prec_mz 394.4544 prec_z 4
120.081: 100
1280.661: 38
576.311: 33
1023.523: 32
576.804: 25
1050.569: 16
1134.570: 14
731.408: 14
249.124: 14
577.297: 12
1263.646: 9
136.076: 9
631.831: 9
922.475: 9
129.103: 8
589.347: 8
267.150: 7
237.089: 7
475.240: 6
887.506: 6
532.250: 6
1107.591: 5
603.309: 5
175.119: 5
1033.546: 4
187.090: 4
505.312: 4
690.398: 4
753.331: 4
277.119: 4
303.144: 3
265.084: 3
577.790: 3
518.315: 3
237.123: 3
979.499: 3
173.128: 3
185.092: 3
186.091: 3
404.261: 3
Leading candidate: FFETYRPETTRK (99%)
Formula: C72H107N19O21
Monoisotopic mass: 1573.7889 Da
Error: -0.3 ppm
Explained intensity: 59%
Bonds covered: 7 of 11
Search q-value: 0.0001
Protein: LIM domain and actin-binding protein 1 isoform X1 (LOC113496135, A0A7E5VRU4)
Residues: 492-503
Protein's organism: Trichoplusia ni
Observed mass: 1573.788 Da
Explained peaks:
120.081: 100 [immonium F]
1280.661: 38 [y(10)]
576.311: 33 [y(9)^2]
1023.523: 32 [n/a]
576.804: 25 [n/a]
1050.569: 16 [y(8)]
1134.570: 14 [n/a]
731.408: 14 [y(6)]
249.124: 14 [internal FE-CO]
577.297: 12 [n/a]
1263.646: 9 [n/a]
136.076: 9 [immonium Y]
631.831: 9 [y(10)-H2O^2]
922.475: 9 [n/a]
129.103: 8 [y(1)-H2O]
589.347: 8 [n/a]
267.150: 7 [a(2)]
237.089: 7 [n/a]
475.240: 6 [n/a]
887.506: 6 [y(7)]
532.250: 6 [n/a]
1107.591: 5 [n/a]
603.309: 5 [n/a]
175.119: 5 [n/a]
1033.546: 4 [y(8)-NH3]
187.090: 4 [n/a]
505.312: 4 [y(4)]
690.398: 4 [n/a]
753.331: 4 [n/a]
277.119: 4 [internal FE]
303.144: 3 [n/a]
265.084: 3 [n/a]
577.790: 3 [n/a]
518.315: 3 [n/a]
237.123: 3 [n/a]
979.499: 3 [n/a]
173.128: 3 [n/a]
185.092: 3 [n/a]
186.091: 3 [n/a]
404.261: 3 [y(3)]

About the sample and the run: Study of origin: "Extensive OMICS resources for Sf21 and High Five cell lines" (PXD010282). Organisms in this study: Spodoptera frugiperda and Trichoplusia ni. Sample details: strain: High Five; material: cells; extract: tryptic peptides, high pH reversed-phase prefractionated; method: MaxQuant Andromeda peak list, HCD FTMS. Proteolysis was carried out with trypsin. Note that fragments of known charge are reported as if singly charged.